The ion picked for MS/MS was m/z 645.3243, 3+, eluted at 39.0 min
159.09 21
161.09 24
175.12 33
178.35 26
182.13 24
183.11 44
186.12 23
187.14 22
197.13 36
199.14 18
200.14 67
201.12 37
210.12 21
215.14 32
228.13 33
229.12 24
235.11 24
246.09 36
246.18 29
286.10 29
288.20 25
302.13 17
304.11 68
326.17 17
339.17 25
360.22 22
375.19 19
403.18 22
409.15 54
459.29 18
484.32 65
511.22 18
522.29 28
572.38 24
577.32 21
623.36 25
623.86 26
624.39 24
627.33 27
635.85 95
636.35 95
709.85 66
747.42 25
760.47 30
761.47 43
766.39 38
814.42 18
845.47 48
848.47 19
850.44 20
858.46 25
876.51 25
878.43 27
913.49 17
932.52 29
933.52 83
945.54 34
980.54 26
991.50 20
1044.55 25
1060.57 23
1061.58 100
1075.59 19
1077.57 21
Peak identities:
a(2) 161.09
y(2) 246.18
b(3)-H2O 286.10
b(3) 304.11
a(4) 375.19
b(4) 403.18
y(13)++ 709.85
y(14)++ 766.39
Assignment: TSDVIGSDEGTHFTLQVK 0.60
Precursor neutral mass: 1932.951 Da

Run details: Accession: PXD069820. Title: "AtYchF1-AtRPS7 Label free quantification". The sample was obtained from Arabidopsis thaliana. Recorded for this sample: material: whole seedlings; time: 11 days old. Enzyme: trypsin. Instrument = Orbitrap Fusion Lumos; fragmentation = HCD.